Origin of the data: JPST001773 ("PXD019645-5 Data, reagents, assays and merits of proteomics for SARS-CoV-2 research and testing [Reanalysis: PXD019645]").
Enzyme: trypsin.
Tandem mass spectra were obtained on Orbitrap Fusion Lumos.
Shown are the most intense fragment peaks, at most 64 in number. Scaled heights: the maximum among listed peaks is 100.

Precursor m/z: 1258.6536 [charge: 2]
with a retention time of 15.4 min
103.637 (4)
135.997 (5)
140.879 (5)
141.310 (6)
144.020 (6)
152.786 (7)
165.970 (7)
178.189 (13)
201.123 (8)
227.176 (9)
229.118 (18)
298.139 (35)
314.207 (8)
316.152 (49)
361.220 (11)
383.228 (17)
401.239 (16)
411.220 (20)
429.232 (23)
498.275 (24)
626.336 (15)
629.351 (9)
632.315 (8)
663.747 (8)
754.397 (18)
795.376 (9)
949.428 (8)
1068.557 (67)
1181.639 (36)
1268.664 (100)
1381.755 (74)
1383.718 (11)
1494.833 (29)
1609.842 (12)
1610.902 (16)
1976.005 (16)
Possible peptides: {"LDSLLSDYDILSLSNIQQHSVR": "99%"}
Formula: C109H178N30O38
Precursor mass error: +0.3 ppm
Intensity explained: 80%
Backbone bonds with an ion: 14 of 21
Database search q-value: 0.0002
Order not shown by the fragments: L1-D2, L5-S6, D7-Y8, S14-I16, S20-R22
Assignments: {"1268.664": "y11", "1381.755": "y12", "1068.557": "y9", "316.152": "b3", "1181.639": "y10", "298.139": "b3-H2O", "1494.833": "y13", "498.275": "y4", "429.232": "b4", "411.220": "b4-H2O", "754.397": "y6", "229.118": "b2", "401.239": "a4", "626.336": "y5", "1609.842": "y14", "361.220": "y3", "629.351": "b6", "227.176": "internal-LL", "314.207": "internal-SLL", "201.123": "a2"}